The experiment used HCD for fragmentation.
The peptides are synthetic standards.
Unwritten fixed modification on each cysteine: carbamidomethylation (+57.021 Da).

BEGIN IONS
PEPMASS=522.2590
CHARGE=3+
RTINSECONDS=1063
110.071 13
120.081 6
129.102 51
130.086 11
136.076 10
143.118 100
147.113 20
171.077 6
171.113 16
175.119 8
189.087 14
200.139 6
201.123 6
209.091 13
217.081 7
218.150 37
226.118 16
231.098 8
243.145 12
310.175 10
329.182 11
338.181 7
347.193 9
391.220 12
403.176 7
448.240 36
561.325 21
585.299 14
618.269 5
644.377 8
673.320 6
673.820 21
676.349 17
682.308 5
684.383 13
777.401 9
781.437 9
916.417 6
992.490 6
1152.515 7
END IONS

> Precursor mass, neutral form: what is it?
1563.755 Da, the result of (m/z minus 1.00728) times 3.

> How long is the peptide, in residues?
Residue count: 14.

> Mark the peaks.
147.113  y1
218.150  y2
347.193  y3
448.240  y4
561.325  y5
676.349  y6
777.401  y7
992.490  y9
1152.515  y10
171.113  b2
129.102  y1-H2O
130.086  y1-NH3
200.139  y2-H2O
201.123  y2-NH3
329.182  y3-H2O
143.118  a2
189.087  TD-CO internal
217.081  TD internal
231.098  TE internal
243.145  NK internal
403.176  NKC internal

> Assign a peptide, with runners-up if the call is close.
GINKCTNTDITEAK, very strong

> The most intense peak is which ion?
What appears at m/z 143.118 is a2, namely the first 2 residues (GI), charge 1+, minus CO.

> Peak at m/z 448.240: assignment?
At m/z 448.240 the ion is y4, which denotes the last 4 residues (TEAK), charge 1+.